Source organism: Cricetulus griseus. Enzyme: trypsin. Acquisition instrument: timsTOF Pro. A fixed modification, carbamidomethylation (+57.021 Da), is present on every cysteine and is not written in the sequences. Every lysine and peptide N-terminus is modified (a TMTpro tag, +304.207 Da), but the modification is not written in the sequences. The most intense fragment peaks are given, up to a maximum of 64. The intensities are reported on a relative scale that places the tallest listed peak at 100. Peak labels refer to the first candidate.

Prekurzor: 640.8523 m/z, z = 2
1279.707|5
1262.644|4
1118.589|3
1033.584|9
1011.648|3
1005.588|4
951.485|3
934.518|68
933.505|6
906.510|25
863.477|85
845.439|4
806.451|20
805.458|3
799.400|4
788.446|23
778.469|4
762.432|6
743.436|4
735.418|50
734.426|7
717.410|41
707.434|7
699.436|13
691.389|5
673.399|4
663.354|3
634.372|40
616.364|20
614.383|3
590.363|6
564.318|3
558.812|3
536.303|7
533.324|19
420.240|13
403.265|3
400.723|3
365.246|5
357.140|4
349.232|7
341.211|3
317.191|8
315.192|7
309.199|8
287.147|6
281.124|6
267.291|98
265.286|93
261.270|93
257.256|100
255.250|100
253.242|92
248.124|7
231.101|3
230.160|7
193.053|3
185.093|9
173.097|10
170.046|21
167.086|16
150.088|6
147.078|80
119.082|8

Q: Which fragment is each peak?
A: 147.08 y1, 248.12 y2, 420.24 b1, 533.32 b2, 634.37 b3, 735.42 b4, 806.45 b5, 863.48 b6, 934.52 b7, 1033.58 b8, 616.36 b3-H2O, 717.41 b4-H2O, 788.45 b5-H2O, 1005.59 a8

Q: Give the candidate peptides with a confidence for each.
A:
- DLTTAGAVTQ [firm]

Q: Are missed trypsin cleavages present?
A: The peptide contains none.

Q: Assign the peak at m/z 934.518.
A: The signal at m/z 934.518 is annotated b7: the first 7 residues (DLTTAGA), charge 1+.